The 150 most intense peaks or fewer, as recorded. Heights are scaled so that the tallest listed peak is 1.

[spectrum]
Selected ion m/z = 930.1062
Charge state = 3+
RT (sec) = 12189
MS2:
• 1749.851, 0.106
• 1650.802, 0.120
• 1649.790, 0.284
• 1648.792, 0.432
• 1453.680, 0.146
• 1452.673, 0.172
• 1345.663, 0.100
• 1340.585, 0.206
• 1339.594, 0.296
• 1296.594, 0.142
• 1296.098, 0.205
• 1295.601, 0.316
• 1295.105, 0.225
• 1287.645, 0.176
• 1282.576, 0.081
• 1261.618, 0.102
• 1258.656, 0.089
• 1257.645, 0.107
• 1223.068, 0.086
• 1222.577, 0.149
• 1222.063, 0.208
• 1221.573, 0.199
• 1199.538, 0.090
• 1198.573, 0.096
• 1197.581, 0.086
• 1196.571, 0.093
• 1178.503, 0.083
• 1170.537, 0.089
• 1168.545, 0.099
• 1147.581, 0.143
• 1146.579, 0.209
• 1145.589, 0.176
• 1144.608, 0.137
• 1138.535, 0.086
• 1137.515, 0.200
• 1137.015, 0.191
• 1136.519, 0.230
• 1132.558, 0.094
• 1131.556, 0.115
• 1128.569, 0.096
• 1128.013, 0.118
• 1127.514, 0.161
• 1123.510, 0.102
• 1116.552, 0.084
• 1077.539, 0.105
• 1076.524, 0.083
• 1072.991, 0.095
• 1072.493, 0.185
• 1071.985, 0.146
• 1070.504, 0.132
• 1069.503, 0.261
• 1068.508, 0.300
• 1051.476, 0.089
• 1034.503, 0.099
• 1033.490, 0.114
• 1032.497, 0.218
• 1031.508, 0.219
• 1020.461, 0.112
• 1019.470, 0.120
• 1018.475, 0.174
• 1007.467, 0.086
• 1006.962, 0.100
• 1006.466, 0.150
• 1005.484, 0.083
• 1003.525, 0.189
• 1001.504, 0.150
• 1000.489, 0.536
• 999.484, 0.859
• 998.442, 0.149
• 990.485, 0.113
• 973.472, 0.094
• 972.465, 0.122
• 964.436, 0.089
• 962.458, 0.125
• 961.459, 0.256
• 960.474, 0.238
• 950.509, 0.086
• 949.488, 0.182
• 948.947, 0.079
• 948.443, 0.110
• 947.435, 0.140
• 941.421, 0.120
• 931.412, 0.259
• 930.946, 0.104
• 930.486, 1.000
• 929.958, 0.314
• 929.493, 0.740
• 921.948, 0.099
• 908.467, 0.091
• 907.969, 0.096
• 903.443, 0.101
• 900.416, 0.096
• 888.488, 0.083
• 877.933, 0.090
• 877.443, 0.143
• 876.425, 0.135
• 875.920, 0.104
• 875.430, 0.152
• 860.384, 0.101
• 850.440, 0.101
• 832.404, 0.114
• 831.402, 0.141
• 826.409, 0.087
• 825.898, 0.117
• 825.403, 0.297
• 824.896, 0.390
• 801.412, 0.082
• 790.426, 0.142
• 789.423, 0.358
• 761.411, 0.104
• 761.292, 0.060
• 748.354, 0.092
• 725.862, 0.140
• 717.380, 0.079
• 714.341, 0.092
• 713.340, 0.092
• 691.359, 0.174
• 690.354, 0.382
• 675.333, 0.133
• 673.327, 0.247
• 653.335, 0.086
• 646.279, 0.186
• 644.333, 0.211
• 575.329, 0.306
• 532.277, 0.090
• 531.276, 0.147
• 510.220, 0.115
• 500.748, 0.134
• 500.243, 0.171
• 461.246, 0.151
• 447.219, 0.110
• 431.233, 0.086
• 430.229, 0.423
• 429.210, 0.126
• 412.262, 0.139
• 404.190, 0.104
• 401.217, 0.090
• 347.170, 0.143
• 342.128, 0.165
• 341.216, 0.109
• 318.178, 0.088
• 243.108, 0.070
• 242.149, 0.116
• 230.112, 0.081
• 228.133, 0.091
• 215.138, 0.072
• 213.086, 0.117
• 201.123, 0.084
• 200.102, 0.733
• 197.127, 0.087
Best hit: AQFGIEMDFTPVIGC(+47.98)QDVVDYHKK - probable
Mods: trioxidation on C15 | Monoisotopic mass: 2787.2884 Da | Precursor mass error: +3.0 ppm | Cleavages seen: 18 of 23
Fragment assignments:
200.102: b2
318.178: internal FGI
347.170: b3
404.190: b4
412.262: y3
447.219: internal FGIE
500.243: b5-NH3
575.329: y4
646.279: internal PVIGC(+47.98)Q
673.327: y5-NH3
690.354: y5
691.359: y5 M+1
789.423: y6
790.426: y6 M+1
824.896: y14(2+)
825.403: y14(2+) M+1
825.898: y14(2+) M+2
875.430: y15(2+)
888.488: y7
1003.525: y8
1006.466: y17(2+)
1006.962: y17(2+) M+1
1007.467: y17(2+) M+2
1071.985: y18(2+)
1072.493: y18(2+) M+1
1072.991: y18(2+) M+2
1127.514: y19-H2O(2+)
1128.013: y19-H2O(2+) M+1
1131.556: y9
1132.558: y9 M+1
1136.519: y19(2+)
1137.015: y19(2+) M+1
1137.515: y19(2+) M+2
1221.573: y21(2+)
1282.576: y10
1295.105: y22(2+)
1295.601: y22(2+) M+1
1296.098: y22(2+) M+2
1296.594: y22(2+) M+3
1339.594: y11
1452.673: y12
1453.680: y12 M+1
1648.792: y14
1649.790: y14 M+1
1650.802: y14 M+2
1749.851: y15

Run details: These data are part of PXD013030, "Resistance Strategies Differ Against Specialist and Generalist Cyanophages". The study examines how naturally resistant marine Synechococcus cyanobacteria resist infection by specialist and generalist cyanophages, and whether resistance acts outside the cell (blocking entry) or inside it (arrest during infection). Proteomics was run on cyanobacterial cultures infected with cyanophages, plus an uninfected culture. Conditions of this sample: organism: Synechococcus; treatment: cyanophage infection. Protease used: trypsin. Spectra from Q Exactive, fragmentation method HCD.